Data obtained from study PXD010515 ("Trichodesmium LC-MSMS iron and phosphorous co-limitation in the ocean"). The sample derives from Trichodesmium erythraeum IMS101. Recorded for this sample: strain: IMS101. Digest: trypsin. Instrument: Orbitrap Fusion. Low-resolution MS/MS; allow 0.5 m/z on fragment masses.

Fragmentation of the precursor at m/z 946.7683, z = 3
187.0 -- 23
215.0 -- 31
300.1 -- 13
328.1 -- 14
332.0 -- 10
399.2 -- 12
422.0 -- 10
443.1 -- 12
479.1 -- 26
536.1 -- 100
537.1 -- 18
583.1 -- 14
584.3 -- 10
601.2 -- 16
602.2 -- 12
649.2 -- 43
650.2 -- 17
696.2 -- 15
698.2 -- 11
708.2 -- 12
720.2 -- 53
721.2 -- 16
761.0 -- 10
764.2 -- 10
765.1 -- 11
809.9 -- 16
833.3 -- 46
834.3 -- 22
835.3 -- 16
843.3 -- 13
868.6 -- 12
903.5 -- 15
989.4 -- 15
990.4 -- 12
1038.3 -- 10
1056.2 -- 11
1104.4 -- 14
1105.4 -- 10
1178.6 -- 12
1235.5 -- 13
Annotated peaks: 187.0 a2+, 215.0 b2+, 300.1 a3+, 328.1 b3+, 399.2 b4+, 422.0 y3+, 479.1 y4+, 536.1 y5+, 537.1 y5+ M+1, 583.1 b6-H2O+, 601.2 b6+, 649.2 y6+, 650.2 y6+ M+1, 696.2 b7-H2O+, 720.2 y7+, 721.2 y7+ M+1, 833.3 y8+, 834.3 y8+ M+1, 843.3 b8+, 989.4 y10+, 990.4 y10+ M+1, 1104.4 y11+, 1105.4 y11+ M+1, 1235.5 y12+
What it could be:
#1 DVIADSIETVC[+57.0215]NGQTMDGVLAIGGC[+57.0215]DK, high
Modified residues: carbamidomethylation on C11 and carbamidomethylation on C25
Calculated mass: 2837.2881 Da
Cleavages seen: 14 of 26
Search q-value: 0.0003
Organism: Trichodesmium erythraeum
Observed mass: 2837.283 Da